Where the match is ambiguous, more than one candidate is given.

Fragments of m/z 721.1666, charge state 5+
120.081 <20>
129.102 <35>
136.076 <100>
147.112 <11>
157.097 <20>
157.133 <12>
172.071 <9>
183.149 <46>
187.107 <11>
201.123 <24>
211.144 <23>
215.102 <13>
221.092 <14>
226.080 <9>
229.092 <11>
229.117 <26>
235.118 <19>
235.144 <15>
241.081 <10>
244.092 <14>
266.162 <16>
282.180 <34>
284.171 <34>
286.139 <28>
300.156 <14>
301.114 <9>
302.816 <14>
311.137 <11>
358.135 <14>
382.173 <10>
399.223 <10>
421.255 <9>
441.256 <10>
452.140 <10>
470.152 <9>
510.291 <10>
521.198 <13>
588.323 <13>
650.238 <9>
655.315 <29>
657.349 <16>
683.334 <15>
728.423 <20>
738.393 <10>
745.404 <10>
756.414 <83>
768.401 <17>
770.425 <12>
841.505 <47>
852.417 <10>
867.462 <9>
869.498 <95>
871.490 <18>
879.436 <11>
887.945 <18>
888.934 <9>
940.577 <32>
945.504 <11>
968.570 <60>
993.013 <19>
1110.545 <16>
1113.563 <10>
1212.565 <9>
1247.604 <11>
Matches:
  VANRFPAIVYGGNEEPIAIDLDHNEVINQEHK | 90%
PTMs: none
Calculated mass: 3600.7961 Da
Precursor mass error: +0.1 ppm
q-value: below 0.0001
Species: Proteus mirabilis
Fragment matches:
120.081 <20> "immonium F"
129.102 <35> "y1-H2O"
136.076 <100> "immonium Y"
147.112 <11> "y1"
157.097 <20> "?"
157.133 <12> "?"
172.071 <9> "internal-GN"
183.149 <46> "internal-PI-CO"
187.107 <11> "?"
201.123 <24> "internal-ID-CO"
211.144 <23> "internal-PI"
215.102 <13> "?"
221.092 <14> "internal-YG"
226.080 <9> "internal-NE-H2O"
229.092 <11> "internal-GGN"
229.117 <26> "internal-ID"
235.118 <19> "?"
235.144 <15> "?"
241.081 <10> "?"
244.092 <14> "internal-NE"
266.162 <16> "y2-H2O"
282.180 <34> "internal-PAI"
284.171 <34> "y2"
286.139 <28> "?"
300.156 <14> "internal-AID"
301.114 <9> "internal-GNE"
302.816 <14> "?"
311.137 <11> "?"
358.135 <14> "internal-GGNE"
382.173 <10> "?"
399.223 <10> "?"
421.255 <9> "?"
441.256 <10> "b4"
452.140 <10> "?"
470.152 <9> "?"
510.291 <10> "internal-PIAID"
521.198 <13> "?"
588.323 <13> "b5"
650.238 <9> "?"
655.315 <29> "y5"
657.349 <16> "?"
683.334 <15> "?"
728.423 <20> "a7"
738.393 <10> "b7-H2O"
745.404 <10> "?"
756.414 <83> "b7"
768.401 <17> "y6"
770.425 <12> "?"
841.505 <47> "a8"
852.417 <10> "y14++"
867.462 <9> "y7"
869.498 <95> "b8"
871.490 <18> "?"
879.436 <11> "y15-NH3++"
887.945 <18> "y15++"
888.934 <9> "?"
940.577 <32> "a9"
945.504 <11> "?"
968.570 <60> "b9"
993.013 <19> "y17++"
1110.545 <16> "y9"
1113.563 <10> "?"
1212.565 <9> "?"
1247.604 <11> "y10"

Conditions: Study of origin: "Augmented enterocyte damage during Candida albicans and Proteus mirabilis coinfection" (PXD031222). The study's record names Candida albicans and Proteus mirabilis HI4320. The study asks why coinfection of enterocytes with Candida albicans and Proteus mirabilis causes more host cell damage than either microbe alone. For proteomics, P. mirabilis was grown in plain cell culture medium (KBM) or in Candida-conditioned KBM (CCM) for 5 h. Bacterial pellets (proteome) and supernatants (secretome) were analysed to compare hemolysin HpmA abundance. For digestion, trypsin was used. Analysis was carried out on Q Exactive HF.